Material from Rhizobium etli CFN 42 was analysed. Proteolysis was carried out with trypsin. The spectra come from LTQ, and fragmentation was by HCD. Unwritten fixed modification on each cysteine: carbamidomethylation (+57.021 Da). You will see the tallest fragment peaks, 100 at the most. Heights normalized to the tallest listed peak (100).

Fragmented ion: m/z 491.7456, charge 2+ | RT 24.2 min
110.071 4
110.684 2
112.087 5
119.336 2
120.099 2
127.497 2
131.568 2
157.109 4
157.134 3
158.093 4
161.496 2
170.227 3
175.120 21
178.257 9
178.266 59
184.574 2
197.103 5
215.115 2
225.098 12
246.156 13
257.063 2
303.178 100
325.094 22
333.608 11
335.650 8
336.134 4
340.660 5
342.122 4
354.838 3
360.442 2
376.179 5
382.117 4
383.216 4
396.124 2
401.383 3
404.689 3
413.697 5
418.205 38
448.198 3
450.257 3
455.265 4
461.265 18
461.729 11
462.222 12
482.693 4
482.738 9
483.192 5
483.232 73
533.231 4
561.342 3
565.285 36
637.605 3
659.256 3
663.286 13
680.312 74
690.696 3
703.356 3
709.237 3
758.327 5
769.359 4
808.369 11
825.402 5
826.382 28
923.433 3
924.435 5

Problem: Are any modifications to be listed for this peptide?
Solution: The answer is no.

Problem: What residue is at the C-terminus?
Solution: R (arginine).

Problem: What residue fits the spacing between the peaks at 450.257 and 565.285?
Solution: With a residue mass of 115.027, aspartate (D) matches the gap of 115.028.

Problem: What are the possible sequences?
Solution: RGVHDDAGR
Confidence: secure, 99%

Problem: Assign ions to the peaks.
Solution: y3 = 303.178; b6 = 680.312; precursor-NH3 2+ = 483.232; y4 = 418.205; b5 = 565.285; y8 = 826.382; y1 = 175.120; b6-NH3 = 663.286; b8 = 808.369; precursor-H2O 2+ = 482.738; y6 2+ = 335.650; b6 2+ = 340.660; b2-NH3 = 197.103; y8 2+ = 413.697; imm. R-NH3 = 112.087; b7 2+ = 376.179; y1-NH3 = 158.093; y7 = 769.359; imm. H = 110.071; y5 = 533.231; y1-H2O = 157.109; b8 2+ = 404.689; b4 = 450.257; y2-NH3 = 215.115